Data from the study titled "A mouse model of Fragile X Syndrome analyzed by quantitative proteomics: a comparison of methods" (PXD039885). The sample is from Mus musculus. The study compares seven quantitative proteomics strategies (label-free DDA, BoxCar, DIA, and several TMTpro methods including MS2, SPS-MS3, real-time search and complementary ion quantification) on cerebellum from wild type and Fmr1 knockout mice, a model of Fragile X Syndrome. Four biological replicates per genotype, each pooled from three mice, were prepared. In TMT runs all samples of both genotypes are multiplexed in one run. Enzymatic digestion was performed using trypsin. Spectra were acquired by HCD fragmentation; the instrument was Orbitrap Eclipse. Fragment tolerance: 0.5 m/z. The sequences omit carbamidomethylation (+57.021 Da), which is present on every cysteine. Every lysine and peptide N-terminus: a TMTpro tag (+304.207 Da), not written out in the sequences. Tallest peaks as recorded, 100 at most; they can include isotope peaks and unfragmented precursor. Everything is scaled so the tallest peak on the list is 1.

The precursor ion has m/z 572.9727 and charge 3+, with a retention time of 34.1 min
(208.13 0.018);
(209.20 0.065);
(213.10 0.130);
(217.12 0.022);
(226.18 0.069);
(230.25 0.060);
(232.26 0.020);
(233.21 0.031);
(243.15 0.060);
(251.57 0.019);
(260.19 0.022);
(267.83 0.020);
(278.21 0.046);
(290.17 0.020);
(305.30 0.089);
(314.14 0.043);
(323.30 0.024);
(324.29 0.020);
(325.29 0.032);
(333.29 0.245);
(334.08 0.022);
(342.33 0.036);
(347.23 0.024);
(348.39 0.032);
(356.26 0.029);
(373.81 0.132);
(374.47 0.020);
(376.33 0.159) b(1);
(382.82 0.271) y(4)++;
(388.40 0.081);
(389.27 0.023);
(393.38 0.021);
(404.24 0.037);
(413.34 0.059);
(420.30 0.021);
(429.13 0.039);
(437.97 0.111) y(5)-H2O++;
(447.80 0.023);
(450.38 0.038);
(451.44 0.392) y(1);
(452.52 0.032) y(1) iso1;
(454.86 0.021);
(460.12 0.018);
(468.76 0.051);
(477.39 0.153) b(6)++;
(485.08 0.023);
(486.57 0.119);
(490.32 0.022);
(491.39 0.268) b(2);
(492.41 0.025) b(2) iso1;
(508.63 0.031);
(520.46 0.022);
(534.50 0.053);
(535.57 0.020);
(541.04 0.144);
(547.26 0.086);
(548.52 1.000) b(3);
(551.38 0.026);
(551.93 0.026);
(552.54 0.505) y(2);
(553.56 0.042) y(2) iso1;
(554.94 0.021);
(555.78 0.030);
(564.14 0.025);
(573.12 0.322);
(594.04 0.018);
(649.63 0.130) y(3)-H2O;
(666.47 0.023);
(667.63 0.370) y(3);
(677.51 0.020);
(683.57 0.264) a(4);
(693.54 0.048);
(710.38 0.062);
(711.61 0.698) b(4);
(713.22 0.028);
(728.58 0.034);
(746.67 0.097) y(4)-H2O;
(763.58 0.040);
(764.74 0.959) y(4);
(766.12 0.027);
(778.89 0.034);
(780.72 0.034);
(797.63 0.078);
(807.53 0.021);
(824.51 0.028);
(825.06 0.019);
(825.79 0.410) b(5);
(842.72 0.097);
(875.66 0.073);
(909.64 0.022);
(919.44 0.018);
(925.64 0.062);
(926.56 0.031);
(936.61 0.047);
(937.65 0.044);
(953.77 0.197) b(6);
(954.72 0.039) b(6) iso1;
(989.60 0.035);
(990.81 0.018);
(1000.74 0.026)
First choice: ADGYNQPDTK
Reliability: firm
Explained intensity: 62%; Cleavages seen: 9 of 9; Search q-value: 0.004; Measured neutral mass: 1715.896 Da